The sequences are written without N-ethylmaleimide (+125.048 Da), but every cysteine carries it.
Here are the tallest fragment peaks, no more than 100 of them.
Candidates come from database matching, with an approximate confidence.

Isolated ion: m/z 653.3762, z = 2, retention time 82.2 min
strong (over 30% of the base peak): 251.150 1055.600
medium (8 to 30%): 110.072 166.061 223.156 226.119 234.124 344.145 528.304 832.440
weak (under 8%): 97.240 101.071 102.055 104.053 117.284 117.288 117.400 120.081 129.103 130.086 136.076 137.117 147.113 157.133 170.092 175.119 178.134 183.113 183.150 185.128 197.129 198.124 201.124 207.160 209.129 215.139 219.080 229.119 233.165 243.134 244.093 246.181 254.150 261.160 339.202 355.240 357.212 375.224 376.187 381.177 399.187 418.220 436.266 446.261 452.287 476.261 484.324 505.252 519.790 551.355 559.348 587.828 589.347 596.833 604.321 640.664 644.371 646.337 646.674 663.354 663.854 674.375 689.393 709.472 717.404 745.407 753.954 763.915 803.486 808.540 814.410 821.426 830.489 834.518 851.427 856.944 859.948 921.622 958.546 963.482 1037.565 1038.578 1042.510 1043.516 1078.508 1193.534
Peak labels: 175.119 = y1 +R, 418.220 = y3 +GW, 505.252 = y4 +S, 604.321 = y5 +V, 717.404 = y6 +I, 830.489 = y7 +I, 958.546 = y8 +Q, 1055.600 = y9 +P, 528.304 = y9²⁺, 596.833 = y10²⁺ +H, 251.150 = b2 +LH, 476.261 = b4 +PQ, 589.347 = b5 +I, 1038.578 = y9-NH3, 519.790 = y9-NH3²⁺, 587.828 = y10-H2O²⁺, 223.156 = a2, 644.371 = p-H2O²⁺, 198.124 = int(PQ-CO), 226.119 = int(PQ), 339.202 = int(PQI), 357.212 = int(IVSG), 452.287 = int(PQII), 551.355 = int(PQIIV), 101.071 = immonium Q, 110.072 = immonium H
Assignment: LHPQIIVSGWR
Match probability: 99%
Next best: none
Modifications: none
Formula: C61H96N18O14
Monoisotopic mass: 1304.7353 Da
Matched intensity: 57%
Cleavages seen: 9 of 10
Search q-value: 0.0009
Organism: Drosophila melanogaster
Neutral mass: 1304.738 Da
Order taken from the database: G9-W10
Likely co-fragmented peptide: LDDMSADLAEVK (2+, m/z 653.82): 147.113 = y1, 229.119 = b2, 246.181 = y2, 344.145 = b3, 375.224 = y3, 446.261 = y4, 559.348 = y5, 674.375 = y6, 745.407 = y7, 832.440 = y8, 963.482 = y9, 1078.508 = y10, 1193.534 = y11

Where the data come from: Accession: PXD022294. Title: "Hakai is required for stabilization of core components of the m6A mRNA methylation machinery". organism=Drosophila melanogaster. Conditions of this sample: strain: S2R+; material: cells; silac mix: Hakai knockdown (heavy) vs lacZ control knockdown (light), forward. The protease here was trypsin. MS instrument: Q Exactive Plus | fragmentation: HCD.